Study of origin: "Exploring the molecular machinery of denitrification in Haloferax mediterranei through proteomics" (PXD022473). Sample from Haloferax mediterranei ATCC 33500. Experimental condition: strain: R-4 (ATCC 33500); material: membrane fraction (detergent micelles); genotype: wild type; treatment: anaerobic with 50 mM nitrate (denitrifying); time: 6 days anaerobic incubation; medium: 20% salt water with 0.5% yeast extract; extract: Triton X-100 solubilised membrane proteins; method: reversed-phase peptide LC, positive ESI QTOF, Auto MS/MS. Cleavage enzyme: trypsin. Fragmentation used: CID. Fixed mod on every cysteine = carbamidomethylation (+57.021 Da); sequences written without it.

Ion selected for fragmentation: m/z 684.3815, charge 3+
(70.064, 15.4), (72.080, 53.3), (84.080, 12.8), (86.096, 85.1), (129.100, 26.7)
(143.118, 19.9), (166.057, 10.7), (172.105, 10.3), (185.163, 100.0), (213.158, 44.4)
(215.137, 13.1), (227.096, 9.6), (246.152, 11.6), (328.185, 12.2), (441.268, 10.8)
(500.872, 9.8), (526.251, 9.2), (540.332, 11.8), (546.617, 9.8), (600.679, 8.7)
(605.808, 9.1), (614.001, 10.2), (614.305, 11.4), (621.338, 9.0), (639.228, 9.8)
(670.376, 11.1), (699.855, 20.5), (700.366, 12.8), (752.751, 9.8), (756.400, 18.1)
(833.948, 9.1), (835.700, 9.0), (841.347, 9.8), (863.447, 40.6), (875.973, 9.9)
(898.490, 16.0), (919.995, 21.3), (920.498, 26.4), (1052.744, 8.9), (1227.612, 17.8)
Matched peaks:
185.163  a2
86.096  imm L/I
72.080  imm V
213.158  b2
863.447  y15²⁺
920.498  y16²⁺ iso1
919.995  y16²⁺
699.855  y12²⁺
756.400  y13²⁺
1227.612  y11
70.064  imm P
328.185  internal-VLD
540.332  b5
246.152  y2
614.305  y11²⁺
441.268  b4
621.338  y5
Best hit: LVLDVLK[Carbamyl]PHSPSTVEFAR
Confidence: 0.40
Alternatives: -
Precursor neutral mass: 2050.123 Da